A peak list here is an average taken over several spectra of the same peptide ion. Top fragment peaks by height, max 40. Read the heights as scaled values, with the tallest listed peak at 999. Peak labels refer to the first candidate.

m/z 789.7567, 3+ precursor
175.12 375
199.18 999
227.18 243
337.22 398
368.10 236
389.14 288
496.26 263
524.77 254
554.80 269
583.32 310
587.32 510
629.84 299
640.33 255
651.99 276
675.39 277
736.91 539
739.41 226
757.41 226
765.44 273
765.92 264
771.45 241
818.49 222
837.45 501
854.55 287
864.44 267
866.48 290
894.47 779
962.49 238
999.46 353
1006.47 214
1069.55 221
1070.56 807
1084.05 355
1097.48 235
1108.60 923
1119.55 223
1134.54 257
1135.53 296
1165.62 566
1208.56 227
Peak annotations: y5 (583.32) | y10 (1108.60) | y10²⁺ (554.80) | y14²⁺ (736.91) | b2 (227.18) | a2 (199.18)
First choice: LIDK(cm)TEHPGPLPETVVAHLDK [toss-up, 60%]

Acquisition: The sample was prepared from Escherichia coli. Tandem mass spectra were obtained by HCD.